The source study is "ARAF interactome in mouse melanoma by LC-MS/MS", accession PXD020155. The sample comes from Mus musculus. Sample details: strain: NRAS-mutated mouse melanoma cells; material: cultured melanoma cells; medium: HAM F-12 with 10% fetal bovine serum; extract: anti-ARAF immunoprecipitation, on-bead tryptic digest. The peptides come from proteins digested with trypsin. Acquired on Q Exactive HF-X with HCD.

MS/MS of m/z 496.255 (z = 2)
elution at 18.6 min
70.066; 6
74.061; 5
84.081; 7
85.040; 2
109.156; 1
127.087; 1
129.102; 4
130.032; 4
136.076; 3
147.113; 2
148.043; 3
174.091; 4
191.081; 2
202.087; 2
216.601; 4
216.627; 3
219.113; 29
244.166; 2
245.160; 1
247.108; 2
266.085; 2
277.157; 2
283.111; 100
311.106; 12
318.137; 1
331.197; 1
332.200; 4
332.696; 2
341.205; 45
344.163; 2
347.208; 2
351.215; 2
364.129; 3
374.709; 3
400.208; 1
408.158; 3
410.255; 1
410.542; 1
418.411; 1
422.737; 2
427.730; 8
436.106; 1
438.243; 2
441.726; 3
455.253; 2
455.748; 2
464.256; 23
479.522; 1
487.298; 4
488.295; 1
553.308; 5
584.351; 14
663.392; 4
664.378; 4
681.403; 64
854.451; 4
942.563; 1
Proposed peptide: M[Oxidation]YPPRSPK
Confidence: 0.99
Elemental formula: C44H70N12O12S; Theoretical neutral mass: 990.4957 Da; Bonds covered: 7 of 7; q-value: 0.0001; Observed mass: 990.495 Da; Order taken from the database: none
Fragment assignments: 70.07: imm P; 84.08: imm K-NH3; 129.10: y(1)-H2O; 136.08: imm Y; 147.11: y(1); 244.17: y(2); 247.11: b(2)-CH4SO; 283.11: a(2); 311.11: b(2); 331.20: y(3); 332.20: y(6)-H2O²⁺; 332.70: y(6)-NH3²⁺; 341.21: y(6)²⁺; 344.16: b(3)-CH4SO; 351.22: int PPR; 408.16: b(3); 422.74: y(7)²⁺; 438.24: int PPRS; 464.26: precursor-CH4SO²⁺; 487.30: y(4); 584.35: y(5); 663.39: y(6)-H2O; 664.38: y(6)-NH3; 681.40: y(6)